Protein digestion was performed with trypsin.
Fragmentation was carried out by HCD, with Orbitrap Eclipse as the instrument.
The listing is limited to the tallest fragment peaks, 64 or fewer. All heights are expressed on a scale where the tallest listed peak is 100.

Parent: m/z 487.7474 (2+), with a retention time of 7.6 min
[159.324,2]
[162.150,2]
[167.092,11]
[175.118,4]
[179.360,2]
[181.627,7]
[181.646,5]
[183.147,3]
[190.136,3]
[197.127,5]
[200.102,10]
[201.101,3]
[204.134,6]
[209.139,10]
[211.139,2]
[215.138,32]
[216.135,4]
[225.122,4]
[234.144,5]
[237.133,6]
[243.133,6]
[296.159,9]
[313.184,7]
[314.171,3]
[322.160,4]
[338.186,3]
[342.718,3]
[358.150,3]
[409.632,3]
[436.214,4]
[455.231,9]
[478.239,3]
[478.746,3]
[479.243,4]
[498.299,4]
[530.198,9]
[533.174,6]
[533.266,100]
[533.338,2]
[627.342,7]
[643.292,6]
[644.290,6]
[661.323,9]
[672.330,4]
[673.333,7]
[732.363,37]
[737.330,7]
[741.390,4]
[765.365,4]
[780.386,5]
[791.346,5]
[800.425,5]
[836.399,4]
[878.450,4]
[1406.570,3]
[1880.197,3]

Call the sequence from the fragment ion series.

Precursor (2+) at m/z 487.7474: neutral mass 973.480 Da.

y series, read from the C-terminus, starting from water plus a proton (19.018):
y1 175.118: +156.100 = R
y? 436.214: +261.096 = possibly C(+57.02) + T, or F + N, or M(+15.99) + N (order not shown)
y? 533.266: +97.052 = P
y? 661.323: +128.057 = Q
y? 732.363: +71.040 = A
What is left from the last y ion to MH+: 242.12 = possibly E + L/I, or K + N (order not shown)

Reading from the N-terminal end, the b series starts at a proton (1.007):
b2 243.133: +242.126 = possibly E + L/I, or K + N (order not shown)
b3 314.171: +71.038 = A

That gives <242.126>AQP<261.096>R; these steps do not settle the rest.

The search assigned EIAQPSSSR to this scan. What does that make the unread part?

- EI: calculated 242.127, observed 242.126
- SSS: calculated 261.096, observed 261.096
Total: 973.483 Da calculated, 973.480 Da from the precursor.

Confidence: near certain
Fragment annotation: y1 175.118; y4 436.214; y5 533.266; y6 661.323; y7 732.363; b2 243.133; b3 314.171; y6-H2O++ 322.160; b2-H2O 225.122; b3-H2O 296.159; a2 215.138; prec-H2O++ 478.746; internal AQ 200.102; internal IAQ 313.184